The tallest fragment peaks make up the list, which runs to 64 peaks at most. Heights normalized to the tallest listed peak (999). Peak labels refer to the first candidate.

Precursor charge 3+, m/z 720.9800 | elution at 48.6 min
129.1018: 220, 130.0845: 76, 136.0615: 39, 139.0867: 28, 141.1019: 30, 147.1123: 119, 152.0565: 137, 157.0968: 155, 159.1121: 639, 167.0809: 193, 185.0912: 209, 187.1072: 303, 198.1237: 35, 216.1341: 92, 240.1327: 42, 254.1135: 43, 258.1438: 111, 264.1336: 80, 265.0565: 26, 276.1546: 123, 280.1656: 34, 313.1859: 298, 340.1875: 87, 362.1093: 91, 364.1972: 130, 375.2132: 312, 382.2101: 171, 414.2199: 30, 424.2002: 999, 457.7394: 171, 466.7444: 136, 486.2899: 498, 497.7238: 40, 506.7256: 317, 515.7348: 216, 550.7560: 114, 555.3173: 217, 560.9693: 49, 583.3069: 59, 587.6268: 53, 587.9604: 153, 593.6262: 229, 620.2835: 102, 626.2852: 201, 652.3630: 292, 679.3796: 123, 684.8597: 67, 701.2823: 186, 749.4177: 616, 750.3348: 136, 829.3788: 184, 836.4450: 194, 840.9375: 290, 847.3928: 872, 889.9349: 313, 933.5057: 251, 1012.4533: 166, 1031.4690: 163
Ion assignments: none
Sequence: no reliable match

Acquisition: The sample was prepared from Homo sapiens. The sample: material: cancer cell line. Digestion was done with trypsin. The instrument used was Q Exactive Plus.